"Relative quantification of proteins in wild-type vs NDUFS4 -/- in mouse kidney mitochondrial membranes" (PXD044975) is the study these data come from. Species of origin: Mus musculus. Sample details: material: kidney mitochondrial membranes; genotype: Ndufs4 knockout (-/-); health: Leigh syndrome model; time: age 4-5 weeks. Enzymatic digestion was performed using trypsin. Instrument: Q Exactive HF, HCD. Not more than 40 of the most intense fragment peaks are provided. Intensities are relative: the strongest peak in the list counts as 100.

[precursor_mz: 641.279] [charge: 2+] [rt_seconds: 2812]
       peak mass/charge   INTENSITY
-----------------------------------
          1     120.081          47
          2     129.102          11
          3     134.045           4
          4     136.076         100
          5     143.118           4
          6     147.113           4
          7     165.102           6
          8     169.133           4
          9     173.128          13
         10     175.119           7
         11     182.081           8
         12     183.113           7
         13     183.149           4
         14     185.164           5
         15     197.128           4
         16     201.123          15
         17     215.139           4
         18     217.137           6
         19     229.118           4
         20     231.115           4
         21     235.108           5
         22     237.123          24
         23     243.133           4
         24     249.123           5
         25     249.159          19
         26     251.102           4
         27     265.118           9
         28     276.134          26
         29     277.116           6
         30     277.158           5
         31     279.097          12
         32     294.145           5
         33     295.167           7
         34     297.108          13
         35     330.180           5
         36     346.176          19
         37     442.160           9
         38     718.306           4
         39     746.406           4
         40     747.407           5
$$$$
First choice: YDYIETVTYD (prob. 0.50)
Observed mass: 1280.543 Da
Fragment annotation: immonium Y at 136.076, y2 at 297.108, b2 at 279.097, b3 at 442.160, y1 at 134.045, a2 at 251.102